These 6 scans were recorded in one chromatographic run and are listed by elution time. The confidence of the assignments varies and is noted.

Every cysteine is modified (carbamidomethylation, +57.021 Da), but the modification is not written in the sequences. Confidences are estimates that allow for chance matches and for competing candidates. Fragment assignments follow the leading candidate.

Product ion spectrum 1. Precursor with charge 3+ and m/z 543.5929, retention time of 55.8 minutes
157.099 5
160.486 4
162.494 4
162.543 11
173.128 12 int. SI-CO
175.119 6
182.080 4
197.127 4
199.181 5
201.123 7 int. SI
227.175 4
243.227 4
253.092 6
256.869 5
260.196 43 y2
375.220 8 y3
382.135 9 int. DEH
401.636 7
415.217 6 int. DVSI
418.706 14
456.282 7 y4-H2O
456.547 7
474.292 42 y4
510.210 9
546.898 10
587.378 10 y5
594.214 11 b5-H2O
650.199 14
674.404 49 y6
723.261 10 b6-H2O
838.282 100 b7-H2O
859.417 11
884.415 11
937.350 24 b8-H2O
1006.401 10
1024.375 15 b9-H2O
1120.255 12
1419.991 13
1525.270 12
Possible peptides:
- ETDEHEDVSIVDIK	probable, 90%
Mods: none; Intensity explained: 65%; Bond coverage: 5 of 13; Order not fixed by the main ion series: E1-V8, I13-K14

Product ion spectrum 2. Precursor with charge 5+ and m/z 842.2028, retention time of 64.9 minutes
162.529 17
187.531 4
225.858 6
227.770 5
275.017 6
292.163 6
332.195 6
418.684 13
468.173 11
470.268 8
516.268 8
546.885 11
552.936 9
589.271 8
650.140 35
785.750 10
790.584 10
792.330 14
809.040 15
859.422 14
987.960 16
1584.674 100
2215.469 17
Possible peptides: no reliable match

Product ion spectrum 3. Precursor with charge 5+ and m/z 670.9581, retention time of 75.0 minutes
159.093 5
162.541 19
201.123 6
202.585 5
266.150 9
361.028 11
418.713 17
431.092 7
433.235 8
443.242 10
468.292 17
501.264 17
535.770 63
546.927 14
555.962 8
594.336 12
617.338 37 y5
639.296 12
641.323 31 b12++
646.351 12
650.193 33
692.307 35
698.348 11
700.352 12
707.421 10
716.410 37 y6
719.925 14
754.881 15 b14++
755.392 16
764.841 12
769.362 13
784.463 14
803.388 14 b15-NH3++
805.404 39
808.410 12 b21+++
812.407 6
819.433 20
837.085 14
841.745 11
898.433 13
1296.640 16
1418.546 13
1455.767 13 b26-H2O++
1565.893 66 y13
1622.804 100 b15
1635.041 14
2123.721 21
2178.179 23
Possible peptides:
- LKGDQLTSSHDVLNNYQQRPQVLVGHYIK	probable, 90%
Mods: none; Intensity explained: 35%; Bond coverage: 7 of 28; Order not fixed by the main ion series: L1-V12, L13-N14, Q17-Q21, V22-L23, G25-K29

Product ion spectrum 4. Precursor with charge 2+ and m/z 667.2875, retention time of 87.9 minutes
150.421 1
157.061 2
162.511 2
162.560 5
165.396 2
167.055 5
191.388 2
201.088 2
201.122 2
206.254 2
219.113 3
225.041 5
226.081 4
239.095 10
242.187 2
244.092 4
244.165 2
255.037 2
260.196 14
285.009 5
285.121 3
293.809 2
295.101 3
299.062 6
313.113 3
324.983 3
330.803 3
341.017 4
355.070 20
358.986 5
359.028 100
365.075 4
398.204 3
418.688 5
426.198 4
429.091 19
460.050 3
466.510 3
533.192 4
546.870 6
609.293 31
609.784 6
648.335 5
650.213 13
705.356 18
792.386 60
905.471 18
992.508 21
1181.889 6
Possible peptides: no confident match

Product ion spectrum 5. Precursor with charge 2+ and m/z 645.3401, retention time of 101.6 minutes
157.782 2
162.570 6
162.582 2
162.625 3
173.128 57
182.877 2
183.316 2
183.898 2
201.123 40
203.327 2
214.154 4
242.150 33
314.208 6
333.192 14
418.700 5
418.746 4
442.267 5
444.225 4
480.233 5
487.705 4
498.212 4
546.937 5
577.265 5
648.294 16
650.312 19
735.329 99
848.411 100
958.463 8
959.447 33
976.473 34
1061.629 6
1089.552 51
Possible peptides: no peptide assigned

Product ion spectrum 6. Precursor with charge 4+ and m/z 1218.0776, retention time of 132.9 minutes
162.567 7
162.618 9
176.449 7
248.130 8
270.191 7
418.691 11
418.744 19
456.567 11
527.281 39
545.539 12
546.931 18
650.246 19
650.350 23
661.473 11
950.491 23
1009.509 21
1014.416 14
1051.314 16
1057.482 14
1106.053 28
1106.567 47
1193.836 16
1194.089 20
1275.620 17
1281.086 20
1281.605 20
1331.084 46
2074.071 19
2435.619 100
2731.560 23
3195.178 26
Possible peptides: unidentified

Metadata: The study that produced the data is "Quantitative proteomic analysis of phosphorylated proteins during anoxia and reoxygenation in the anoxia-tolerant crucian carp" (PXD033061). This sample is of Carassius carassius origin. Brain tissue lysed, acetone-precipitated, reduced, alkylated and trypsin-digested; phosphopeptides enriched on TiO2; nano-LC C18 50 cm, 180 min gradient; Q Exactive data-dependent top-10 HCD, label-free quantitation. Experimental condition: material: brain; extract: phosphopeptides (TiO2 enrichment). Proteins were cut into peptides with trypsin. Instrument used: Q Exactive.